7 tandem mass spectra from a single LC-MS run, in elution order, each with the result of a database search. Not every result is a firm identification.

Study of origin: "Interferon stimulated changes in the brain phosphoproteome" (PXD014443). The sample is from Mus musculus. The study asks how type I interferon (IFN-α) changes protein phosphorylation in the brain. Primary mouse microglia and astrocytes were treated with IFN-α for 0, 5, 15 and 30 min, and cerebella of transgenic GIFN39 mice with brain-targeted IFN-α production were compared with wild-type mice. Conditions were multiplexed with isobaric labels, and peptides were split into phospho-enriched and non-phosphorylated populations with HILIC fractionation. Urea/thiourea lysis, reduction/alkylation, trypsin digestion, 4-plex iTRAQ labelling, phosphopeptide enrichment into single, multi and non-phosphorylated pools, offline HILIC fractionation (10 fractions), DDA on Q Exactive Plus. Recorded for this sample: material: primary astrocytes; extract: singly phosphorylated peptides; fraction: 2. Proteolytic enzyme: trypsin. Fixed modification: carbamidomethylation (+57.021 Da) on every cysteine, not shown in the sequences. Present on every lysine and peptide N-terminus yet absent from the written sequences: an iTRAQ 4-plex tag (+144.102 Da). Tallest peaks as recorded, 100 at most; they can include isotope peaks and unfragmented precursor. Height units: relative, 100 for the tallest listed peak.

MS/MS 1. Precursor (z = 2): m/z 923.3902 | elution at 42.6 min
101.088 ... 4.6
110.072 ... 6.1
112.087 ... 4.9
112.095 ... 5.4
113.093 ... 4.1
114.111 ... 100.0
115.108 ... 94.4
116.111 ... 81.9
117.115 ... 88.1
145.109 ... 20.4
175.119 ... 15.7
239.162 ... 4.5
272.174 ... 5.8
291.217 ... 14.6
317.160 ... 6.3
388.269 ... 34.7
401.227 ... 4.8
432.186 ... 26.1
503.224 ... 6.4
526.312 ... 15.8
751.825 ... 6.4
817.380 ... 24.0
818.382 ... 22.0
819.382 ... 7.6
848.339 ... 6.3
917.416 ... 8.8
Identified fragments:
y1 +K 291.217
y2 +P 388.269
b2 +GD 317.160
b3 +D 432.186
b4 +A 503.224
b7 +SEE 848.339
cleaved tag 145.109
tag reporter 114.111
tag reporter 115.108
tag reporter 116.111
tag reporter 117.115
Putative peptide: GDDASEEGQNGSS(ph)PK
Confidence: likely
Could also be: GDDASEEGQNGS(ph)SPK (long shot)
Source protein: Alpha-adducin (Add1, Q9QYC0) | Taxon: Mus musculus

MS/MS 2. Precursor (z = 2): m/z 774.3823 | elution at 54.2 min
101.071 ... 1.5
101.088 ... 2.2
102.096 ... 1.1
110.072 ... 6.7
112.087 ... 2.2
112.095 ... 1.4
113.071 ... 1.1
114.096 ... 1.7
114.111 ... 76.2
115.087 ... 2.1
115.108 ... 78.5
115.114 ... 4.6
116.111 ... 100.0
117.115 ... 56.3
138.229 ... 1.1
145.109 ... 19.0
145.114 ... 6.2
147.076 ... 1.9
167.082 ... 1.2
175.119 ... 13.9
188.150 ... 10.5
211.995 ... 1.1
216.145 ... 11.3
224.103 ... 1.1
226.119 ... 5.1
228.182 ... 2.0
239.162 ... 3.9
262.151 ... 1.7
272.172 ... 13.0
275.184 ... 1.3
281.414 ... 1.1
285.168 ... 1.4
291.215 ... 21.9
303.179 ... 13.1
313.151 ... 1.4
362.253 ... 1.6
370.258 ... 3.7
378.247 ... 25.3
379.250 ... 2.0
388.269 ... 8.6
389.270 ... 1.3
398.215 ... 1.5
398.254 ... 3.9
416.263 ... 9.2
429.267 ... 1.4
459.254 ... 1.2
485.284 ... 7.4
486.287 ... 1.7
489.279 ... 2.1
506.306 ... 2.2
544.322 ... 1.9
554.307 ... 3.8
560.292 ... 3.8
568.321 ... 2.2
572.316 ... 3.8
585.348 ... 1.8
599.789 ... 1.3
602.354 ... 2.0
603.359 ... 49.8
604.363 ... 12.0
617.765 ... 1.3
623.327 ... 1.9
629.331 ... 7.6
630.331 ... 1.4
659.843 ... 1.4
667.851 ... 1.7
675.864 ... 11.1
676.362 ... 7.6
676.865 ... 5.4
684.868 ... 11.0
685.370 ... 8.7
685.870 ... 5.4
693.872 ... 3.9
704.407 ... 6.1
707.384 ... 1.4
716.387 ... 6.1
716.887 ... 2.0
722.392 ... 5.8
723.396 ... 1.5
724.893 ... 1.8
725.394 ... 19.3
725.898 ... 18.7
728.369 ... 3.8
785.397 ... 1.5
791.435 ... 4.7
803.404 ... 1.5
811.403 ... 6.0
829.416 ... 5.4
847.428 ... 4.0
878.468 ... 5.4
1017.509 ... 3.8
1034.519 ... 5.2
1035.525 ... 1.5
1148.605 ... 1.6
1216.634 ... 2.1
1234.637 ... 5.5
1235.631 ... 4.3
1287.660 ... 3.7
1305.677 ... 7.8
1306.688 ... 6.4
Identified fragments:
y1 +K 291.215
y2 +S 378.247
y3 +Q 506.306
y4 +P 603.359
y5 +T 704.407
y6 +S 791.435
y7 +S 878.468
b1 +A 216.145
b2 +S 303.179
b3 +L 416.263
y3-NH3 489.279
y4-H2O 585.348
y9-H3PO4 1034.519
y11-H3PO4 1234.637
b2-H2O 285.168
b3-H2O 398.254
b4-H3PO4 485.284
b5-H3PO4 572.316
b8-H3PO4 847.428
a1 188.150
a2 275.184
a3 388.269
p-H3PO4²⁺ 725.394
int. PQ 226.119
int. PQS 313.151
Imm-Q 101.071
cleaved tag 145.109
tag reporter 114.111
tag reporter 115.108
tag reporter 115.114
tag reporter 116.111
tag reporter 117.115
y2+i 379.250
a3+i 389.270
b4-H3PO4+i 486.287
y4+i 604.363
p-H3PO4²⁺+i 725.898
y9-H3PO4+i 1035.525
y11-H3PO4+i 1235.631
Putative peptide: ASLS(ph)SSSTPQSK
Confidence: likely
Could also be: ASLSS(ph)SSTPQSK (long shot)
Source protein: Disabled homolog 2 (Dab2, P98078) | Taxon: Mus musculus

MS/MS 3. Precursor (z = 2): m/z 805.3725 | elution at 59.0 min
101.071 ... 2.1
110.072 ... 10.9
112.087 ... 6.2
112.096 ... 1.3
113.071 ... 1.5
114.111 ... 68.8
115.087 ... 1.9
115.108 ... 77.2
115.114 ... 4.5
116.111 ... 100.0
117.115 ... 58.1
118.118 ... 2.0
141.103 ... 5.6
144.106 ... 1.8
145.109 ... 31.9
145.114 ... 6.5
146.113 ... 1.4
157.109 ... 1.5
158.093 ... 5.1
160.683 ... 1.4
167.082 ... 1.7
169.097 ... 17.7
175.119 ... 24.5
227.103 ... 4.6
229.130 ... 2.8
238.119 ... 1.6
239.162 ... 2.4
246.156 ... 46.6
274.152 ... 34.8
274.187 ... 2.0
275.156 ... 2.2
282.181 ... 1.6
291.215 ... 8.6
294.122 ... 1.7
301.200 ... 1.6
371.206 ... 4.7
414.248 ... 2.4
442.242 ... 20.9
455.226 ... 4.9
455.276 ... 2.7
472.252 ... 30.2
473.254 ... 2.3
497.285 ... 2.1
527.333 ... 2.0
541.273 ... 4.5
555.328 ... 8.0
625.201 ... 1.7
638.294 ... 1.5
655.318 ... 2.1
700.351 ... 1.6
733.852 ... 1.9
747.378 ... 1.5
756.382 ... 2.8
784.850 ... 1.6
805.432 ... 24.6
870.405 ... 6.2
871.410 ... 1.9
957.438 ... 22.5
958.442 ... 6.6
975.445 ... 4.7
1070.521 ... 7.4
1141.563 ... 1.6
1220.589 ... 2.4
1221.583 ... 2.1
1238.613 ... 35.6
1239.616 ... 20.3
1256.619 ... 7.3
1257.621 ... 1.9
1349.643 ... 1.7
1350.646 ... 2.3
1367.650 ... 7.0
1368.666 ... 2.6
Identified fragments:
y1 +R 175.119
y2 +A 246.156
y4 +PE 472.252
b1 +E 274.152
b2 +P 371.206
b3 +A 442.242
b4 +I 555.328
y1-H2O 157.109
y1-NH3 158.093
y2-NH3 229.130
y4-NH3 455.226
y5-H3PO4 541.273
y6-H3PO4 655.318
y8-H3PO4 870.405
y9-H3PO4 957.438
y10-H3PO4 1070.521
y11-H3PO4 1141.563
y12-H3PO4 1238.613
a3 414.248
a4 527.333
p-H3PO4²⁺ 756.382
int. PA-CO 141.103
int. PA 169.097
int. PE 227.103
int. PAI 282.181
Imm-Q 101.071
Imm-R-NH3 112.087
cleaved tag 145.109
tag reporter 114.111
tag reporter 115.108
tag reporter 115.114
tag reporter 116.111
tag reporter 117.115
tag reporter+i 118.118
cleaved tag+i 146.113
b1+i 275.156
y4+i 473.254
y8-H3PO4+i 871.410
y9-H3PO4+i 958.442
y12-H3PO4+i 1239.616
Putative peptide: EPAISSQNS(ph)PEAR
Confidence: near certain
Source protein: Transcription elongation factor A protein 1 (Tcea1, P10711) | Taxon: Mus musculus

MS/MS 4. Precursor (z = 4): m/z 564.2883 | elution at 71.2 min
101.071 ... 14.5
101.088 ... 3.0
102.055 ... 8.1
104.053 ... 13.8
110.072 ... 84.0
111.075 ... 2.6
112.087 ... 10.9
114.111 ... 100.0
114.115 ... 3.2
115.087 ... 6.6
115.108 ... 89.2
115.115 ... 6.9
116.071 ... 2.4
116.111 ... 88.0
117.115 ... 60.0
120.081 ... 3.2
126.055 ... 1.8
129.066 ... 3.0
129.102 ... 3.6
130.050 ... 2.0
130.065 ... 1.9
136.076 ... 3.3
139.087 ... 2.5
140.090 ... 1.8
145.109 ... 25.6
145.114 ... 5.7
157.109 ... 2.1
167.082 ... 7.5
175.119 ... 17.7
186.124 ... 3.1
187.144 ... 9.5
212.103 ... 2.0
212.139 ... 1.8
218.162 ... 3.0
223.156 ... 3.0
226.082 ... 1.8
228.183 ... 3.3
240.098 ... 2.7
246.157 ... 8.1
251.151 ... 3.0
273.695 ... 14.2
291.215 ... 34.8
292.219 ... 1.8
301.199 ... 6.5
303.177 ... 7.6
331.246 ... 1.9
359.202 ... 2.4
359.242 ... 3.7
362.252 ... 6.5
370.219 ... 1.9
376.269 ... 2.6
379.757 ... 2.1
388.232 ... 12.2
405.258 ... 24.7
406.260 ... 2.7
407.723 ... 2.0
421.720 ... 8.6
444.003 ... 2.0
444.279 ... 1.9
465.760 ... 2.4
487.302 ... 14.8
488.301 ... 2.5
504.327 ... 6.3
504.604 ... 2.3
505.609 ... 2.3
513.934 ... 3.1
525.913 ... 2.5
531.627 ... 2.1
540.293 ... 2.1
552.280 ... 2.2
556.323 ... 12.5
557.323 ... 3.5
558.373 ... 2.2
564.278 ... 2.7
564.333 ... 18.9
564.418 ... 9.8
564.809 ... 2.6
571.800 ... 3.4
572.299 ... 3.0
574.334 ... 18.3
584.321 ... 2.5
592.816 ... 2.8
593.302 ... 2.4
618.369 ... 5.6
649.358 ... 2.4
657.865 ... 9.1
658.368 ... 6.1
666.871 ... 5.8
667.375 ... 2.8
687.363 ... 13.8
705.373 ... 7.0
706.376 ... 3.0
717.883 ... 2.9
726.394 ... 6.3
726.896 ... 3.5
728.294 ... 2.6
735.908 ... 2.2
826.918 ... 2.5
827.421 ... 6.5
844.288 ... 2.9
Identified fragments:
y1 +K 291.215
y2 +N 405.258
y3 +V 504.327
y4 +N 618.369
b1 +T 246.157
b2 +I 359.242
b3 +Q 487.302
b4 +S 574.334
b5 +M 705.373
b6²⁺ +H 421.720
y2-NH3 388.232
y10-H3PO4²⁺ 657.865
y11-H3PO4²⁺ 726.394
b4-H2O 556.323
b5-H2O 687.363
b13-H3PO4²⁺ 826.918
a1 218.162
a2 331.246
int. HL-CO 223.156
int. HL 251.151
Imm-Q 101.071
Imm-E 102.055
Imm-M 104.053
Imm-H 110.072
Imm-R-NH3 112.087
cleaved tag 145.109
tag reporter 114.111
tag reporter 114.115
tag reporter 115.108
tag reporter 115.115
tag reporter 116.111
tag reporter 117.115
Imm-H+i 111.075
y1+i 292.219
y2+i 406.260
b3+i 488.301
b4-H2O+i 557.323
y10-H3PO4²⁺+i 658.368
b5+i 706.376
y11-H3PO4²⁺+i 726.896
Putative peptide: TIQSMHLQRS(ph)TENVNK
Confidence: likely
Could also be: TIQSMHLQRST(ph)ENVNK (long shot)
Source protein: Rho GTPase-activating protein 12 (Arhgap12, Q8C0D4) | Taxon: Mus musculus

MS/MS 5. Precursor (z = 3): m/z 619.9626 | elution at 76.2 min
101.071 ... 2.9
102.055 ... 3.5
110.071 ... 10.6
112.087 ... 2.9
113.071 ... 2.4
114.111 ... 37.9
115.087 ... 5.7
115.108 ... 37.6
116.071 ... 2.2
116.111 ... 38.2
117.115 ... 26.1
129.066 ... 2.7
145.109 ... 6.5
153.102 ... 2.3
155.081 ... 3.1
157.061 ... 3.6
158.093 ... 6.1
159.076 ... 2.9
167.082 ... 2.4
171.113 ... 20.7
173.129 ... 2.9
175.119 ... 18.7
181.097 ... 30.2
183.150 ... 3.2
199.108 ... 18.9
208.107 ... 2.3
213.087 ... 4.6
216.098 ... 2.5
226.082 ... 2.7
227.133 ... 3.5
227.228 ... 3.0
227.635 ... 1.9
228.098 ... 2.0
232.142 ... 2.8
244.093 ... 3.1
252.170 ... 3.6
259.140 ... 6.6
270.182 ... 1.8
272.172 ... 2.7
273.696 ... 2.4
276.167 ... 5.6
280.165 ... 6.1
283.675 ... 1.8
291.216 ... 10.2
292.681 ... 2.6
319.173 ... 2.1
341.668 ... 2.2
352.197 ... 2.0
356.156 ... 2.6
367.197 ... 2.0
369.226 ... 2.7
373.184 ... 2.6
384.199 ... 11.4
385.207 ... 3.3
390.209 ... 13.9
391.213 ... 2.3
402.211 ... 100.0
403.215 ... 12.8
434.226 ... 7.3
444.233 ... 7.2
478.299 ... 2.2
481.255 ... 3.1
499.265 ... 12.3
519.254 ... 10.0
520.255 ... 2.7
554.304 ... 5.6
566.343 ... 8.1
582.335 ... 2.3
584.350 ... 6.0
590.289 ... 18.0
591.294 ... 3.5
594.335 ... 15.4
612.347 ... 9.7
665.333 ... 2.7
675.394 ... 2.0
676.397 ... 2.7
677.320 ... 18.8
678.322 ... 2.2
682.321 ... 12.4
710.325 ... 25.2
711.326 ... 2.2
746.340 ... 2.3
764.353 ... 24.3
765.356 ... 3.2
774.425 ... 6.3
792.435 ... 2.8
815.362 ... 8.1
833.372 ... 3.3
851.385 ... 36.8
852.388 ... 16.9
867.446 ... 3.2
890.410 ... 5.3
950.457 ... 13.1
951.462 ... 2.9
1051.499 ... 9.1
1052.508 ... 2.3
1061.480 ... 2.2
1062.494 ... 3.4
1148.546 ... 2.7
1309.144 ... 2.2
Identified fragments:
y1 +R 175.119
y2 +T 276.167
y3 +N 390.209
y4 +E 519.254
y5 +A 590.289
y6 +S 677.320
y7 +S 764.353
y8 +S 851.385
y9 +V 950.457
y10 +T 1051.499
y11 +P 1148.546
b1 +S 232.142
b2 +S 319.173
b5 +T(ph)PL 710.325
y1-NH3 158.093
y2-NH3 259.140
y3-NH3 373.184
y7-H2O 746.340
y8-H2O 833.372
b3-H3PO4 402.211
b4-H3PO4 499.265
b5-H3PO4 612.347
b7-H2O 890.410
int. SA 159.076
int. PT-CO 171.113
int. PT-H2O 181.097
int. PT 199.108
int. NT 216.098
int. EN-H2O 226.082
int. EN 244.093
int. PTVS 385.207
Imm-E 102.055
Imm-R-NH3 112.087
cleaved tag 145.109
tag reporter 114.111
tag reporter 115.108
tag reporter 116.111
tag reporter 117.115
y3+i 391.213
b3-H3PO4+i 403.215
y4+i 520.255
y5+i 591.294
y6+i 678.322
b5+i 711.326
y7+i 765.356
y8+i 852.388
y9+i 951.462
y10+i 1052.508
Putative peptide: SST(ph)PLPTVSSSAENTR
Confidence: near certain
Source protein: Lamina-associated polypeptide 2, isoforms alpha/zeta (Tmpo, Q61033) | Taxon: Mus musculus

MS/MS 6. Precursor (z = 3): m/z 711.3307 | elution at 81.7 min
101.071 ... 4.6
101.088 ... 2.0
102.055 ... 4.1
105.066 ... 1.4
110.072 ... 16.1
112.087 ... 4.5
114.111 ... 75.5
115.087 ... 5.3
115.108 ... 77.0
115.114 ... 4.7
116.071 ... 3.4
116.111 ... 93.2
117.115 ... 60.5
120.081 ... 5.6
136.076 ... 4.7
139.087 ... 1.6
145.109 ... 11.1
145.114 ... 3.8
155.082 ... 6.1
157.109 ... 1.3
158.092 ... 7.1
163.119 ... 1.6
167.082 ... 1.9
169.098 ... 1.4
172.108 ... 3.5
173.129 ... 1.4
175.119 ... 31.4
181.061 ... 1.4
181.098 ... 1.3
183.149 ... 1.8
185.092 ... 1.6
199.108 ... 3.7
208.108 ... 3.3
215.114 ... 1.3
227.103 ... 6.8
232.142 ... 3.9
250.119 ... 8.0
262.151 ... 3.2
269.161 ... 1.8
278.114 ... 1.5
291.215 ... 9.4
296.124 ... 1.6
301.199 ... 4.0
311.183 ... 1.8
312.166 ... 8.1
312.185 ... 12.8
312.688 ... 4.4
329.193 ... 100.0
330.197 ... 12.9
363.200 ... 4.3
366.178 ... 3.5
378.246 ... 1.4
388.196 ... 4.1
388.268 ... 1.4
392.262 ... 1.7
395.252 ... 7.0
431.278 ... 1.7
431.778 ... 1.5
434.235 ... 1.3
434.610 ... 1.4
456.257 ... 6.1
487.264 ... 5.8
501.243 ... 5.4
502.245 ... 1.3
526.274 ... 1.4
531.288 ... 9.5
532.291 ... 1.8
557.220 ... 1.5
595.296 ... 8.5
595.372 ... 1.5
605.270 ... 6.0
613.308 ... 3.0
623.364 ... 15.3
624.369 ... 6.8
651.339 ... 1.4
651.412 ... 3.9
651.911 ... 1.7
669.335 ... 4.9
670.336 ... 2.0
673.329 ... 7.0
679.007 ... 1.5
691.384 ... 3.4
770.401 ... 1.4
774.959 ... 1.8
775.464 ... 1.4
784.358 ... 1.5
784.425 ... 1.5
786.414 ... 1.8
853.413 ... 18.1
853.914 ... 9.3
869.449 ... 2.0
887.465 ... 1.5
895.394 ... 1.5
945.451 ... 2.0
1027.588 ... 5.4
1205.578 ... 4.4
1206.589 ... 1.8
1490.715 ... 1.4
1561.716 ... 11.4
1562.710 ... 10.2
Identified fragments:
y1 +R 175.119
y2 +G 232.142
y3 +P 329.193
b4 501.243
b6 +TA 673.329
b7 +L 786.414
b8 +T 887.465
y1-H2O 157.109
y1-NH3 158.092
y2-NH3 215.114
y3-H2O 311.183
y3-NH3 312.166
b8-H2O 869.449
b15-H3PO4²⁺ 853.413
Imm-R-NH3 112.087
Imm-Y 136.076
cleaved tag 145.109
tag reporter 114.111
tag reporter 115.108
tag reporter 115.114
tag reporter 116.111
tag reporter 117.115
y3+i 330.197
b4+i 502.245
b15-H3PO4²⁺+i 853.914
Putative peptide: PGSDTALTVDRTYS(ph)DPGR
Confidence: toss-up
Could also be: PGSDTALTVDRT(ph)YSDPGR (long shot)
Source protein: Transmembrane and coiled-coil domain protein 3 (Tmcc3, Q8R310) | Taxon: Mus musculus

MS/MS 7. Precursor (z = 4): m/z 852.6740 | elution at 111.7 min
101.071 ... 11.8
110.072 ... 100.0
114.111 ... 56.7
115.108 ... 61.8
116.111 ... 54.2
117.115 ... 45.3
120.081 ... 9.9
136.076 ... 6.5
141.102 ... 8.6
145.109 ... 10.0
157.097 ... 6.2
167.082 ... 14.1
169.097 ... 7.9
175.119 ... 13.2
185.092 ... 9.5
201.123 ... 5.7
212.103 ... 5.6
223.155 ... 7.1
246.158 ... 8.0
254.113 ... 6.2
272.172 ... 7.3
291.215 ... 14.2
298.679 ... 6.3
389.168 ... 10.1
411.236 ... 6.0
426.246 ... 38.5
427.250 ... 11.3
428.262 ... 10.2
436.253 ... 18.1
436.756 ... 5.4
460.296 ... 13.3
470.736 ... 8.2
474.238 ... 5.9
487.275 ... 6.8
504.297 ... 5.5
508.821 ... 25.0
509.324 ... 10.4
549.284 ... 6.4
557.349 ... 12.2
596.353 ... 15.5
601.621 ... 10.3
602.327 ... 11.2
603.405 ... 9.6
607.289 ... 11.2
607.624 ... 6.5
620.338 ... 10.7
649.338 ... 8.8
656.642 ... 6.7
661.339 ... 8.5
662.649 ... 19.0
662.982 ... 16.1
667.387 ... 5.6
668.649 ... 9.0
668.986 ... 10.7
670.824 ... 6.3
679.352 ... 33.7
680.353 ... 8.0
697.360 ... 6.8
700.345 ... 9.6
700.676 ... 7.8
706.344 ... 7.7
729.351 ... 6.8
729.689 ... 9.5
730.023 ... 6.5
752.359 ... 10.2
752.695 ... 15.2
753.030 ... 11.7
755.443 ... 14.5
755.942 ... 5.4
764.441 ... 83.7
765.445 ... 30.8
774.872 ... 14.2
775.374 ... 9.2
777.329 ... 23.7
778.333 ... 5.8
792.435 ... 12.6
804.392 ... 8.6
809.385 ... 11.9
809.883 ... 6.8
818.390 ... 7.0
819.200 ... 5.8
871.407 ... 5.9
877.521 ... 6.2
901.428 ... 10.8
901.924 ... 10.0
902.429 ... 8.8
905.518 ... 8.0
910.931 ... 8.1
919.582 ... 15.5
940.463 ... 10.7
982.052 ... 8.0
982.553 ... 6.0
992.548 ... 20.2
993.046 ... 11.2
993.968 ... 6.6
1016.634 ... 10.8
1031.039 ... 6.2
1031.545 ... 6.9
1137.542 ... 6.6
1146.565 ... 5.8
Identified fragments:
y1 +K 291.215
y6 919.582
y6²⁺ 460.296
y7 +P 1016.634
y7²⁺ 508.821
y8²⁺ +P 557.349
b1 +T 246.158
b5 620.338
y17-H3PO4²⁺ 992.548
b3-H2O 428.262
b5-H2O 602.327
Imm-F 120.081
cleaved tag 145.109
tag reporter 114.111
tag reporter 115.108
tag reporter 116.111
tag reporter 117.115
y7²⁺+i 509.324
y17-H3PO4²⁺+i 993.046
Putative peptide: TISSSPS(ph)IESLPGGREFTGS(ph)PPPSATKK
Confidence: long shot
Could also be: TISSS(ph)PSIESLPGGREFTGS(ph)PPPSATKK (long shot); TISSSPS(ph)IESLPGGREFT(ph)GSPPPSATKK (long shot); TISSS(ph)PSIESLPGGREFT(ph)GSPPPSATKK (long shot)